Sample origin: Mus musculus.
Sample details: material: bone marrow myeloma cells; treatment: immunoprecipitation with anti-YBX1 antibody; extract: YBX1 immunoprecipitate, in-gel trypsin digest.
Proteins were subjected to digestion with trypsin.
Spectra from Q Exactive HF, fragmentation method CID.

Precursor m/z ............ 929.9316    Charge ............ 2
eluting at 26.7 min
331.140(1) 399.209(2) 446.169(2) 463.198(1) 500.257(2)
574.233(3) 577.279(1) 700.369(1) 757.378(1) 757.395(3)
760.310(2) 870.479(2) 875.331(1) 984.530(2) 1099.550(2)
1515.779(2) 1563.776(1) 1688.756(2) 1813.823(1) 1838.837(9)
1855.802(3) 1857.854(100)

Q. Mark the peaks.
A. {"y7": 757.395, "b4": 574.233, "y4": 500.257, "b5": 760.310, "y14": 1688.756, "y10": 1099.550, "y3": 399.209, "b3": 446.169, "y8": 870.479, "y9": 984.530, "b6": 875.331, "b2": 331.140, "y6": 700.369}

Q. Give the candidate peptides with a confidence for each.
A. {"(+57.02)-IC(+57.02)DQWDNLGSLTHSR": "90%"}

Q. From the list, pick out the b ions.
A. b2, b3, b4, b5 and b6.

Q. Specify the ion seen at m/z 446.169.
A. The identity of the m/z 446.169 peak is b3: the first 3 residues (ICD), charge 1+.

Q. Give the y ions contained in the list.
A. y3, y4, y6, y7, y8, y9, y10 and y14.

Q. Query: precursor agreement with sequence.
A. Compared with the calculated m/z (929.9287), the error amounts to +3.1 ppm.